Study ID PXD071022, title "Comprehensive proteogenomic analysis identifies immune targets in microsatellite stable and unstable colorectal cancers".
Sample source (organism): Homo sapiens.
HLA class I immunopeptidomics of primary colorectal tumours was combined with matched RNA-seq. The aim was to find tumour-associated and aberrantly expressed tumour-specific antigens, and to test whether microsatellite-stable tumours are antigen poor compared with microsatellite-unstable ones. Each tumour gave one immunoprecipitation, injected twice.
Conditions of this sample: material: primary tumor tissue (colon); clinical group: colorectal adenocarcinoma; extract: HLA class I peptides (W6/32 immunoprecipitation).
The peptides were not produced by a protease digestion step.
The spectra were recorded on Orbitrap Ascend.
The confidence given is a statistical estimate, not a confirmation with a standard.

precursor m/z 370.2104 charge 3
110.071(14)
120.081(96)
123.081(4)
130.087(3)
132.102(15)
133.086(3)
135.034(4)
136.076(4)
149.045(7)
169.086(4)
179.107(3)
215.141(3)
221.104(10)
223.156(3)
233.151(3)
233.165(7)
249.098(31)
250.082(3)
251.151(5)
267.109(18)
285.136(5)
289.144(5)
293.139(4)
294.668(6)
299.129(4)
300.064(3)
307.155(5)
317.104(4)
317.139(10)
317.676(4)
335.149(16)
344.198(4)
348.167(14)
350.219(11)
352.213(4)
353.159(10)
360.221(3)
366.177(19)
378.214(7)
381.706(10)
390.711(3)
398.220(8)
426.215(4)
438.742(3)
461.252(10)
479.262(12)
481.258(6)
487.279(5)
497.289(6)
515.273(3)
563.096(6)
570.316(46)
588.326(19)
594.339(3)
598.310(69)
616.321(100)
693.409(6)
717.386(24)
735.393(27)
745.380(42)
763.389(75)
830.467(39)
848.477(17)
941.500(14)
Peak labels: 110.071 -> H immonium | 120.081 -> F immonium | 132.102 -> y1 | 215.141 -> y2-H2O | 223.156 -> int(LH-CO) | 233.151 -> y2 | 249.098 -> b2-H2O | 251.151 -> int(LH) | 267.109 -> b2 | 285.136 -> int(HF) | 348.167 -> b3-H2O | 350.219 -> int(HVL) | 366.177 -> b3 | 398.220 -> int(LHF) | 438.742 -> b7(2+) | 461.252 -> b4-H2O | 479.262 -> b4 | 487.279 -> int(HVLH) | 497.289 -> int(VLHF) | 588.326 -> a5 | 598.310 -> b5-H2O | 616.321 -> b5 | 735.393 -> a6 | 745.380 -> b6-H2O | 763.389 -> b6
Potential peptides:
- EHVLHFITI - 99%
Calculated monoisotopic mass: 1107.6077 Da | Error: +1.5 ppm | Share of listed intensity explained: 66% | Cleavages seen: 7 of 8 | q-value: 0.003 | Protein: Ubiquitin conjugation factor E4 A (UBE4A, Q14139) | Position in protein: 655-663 | Protein's organism: Homo sapiens | Observed mass: 1107.609 Da | Order not shown by the fragments: E1-H2